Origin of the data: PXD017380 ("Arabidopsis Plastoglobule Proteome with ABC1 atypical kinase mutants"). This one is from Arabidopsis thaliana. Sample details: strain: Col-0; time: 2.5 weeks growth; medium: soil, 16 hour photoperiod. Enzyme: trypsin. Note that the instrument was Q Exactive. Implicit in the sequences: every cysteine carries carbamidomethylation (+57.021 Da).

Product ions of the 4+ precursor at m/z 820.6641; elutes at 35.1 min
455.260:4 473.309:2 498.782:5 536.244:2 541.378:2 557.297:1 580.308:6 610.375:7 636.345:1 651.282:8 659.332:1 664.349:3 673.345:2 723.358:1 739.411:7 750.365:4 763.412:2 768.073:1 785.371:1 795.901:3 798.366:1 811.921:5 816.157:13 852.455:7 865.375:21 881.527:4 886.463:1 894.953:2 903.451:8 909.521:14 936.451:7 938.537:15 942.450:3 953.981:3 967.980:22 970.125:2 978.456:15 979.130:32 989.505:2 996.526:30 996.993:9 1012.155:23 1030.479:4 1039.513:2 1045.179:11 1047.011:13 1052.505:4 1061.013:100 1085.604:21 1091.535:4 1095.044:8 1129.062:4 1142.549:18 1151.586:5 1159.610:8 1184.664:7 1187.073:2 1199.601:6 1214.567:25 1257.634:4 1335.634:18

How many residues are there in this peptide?
28 amino acid residues.

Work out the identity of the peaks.
  473.309 y(4)
  610.375 y(5) +H
  739.411 y(6) +E
  909.521 y(8) +GL
  455.260 y(8)++
  498.782 y(9)++ +S
  1159.610 y(10) +Y
  580.308 y(10)++
  673.345 y(12)++ +GE
  1095.044 y(19)++
  1151.586 y(20)++ +I
  768.073 y(20)+++
  536.244 b(4)
  651.282 b(5) +D
  865.375 b(7) +VD
  978.456 b(8) +L
  1091.535 b(9) +I
  795.901 b(13)++
  903.451 b(15)++ +NT
  967.980 b(16)++ +E
  1061.013 b(18)++ +GE
  1142.549 b(19)++ +Y
  1214.567 b(21)++ +SG
  1335.634 b(23)++ +LE
  936.451 b(24)+++ +H
  979.130 b(25)+++ +Q
  1012.155 b(26)+++ +V
  1045.179 b(27)+++ +V
  664.349 y(12)-H2O++
  1199.601 y(21)-NH3++
  894.953 b(15)-NH3++
  1052.505 b(18)-NH3++
  816.157 prec-H2O++++

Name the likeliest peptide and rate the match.
TRYDDVDLITIRENTEGEYSGLEHQVVK
Estimated confidence: 99%
Probable second peptide in the scan: LASGEVFGPDQPIALK, 2+, precursor 821.45. Ions: b(6) 557.297, y(9) 938.537, y(10) 1085.604, y(11) 1184.664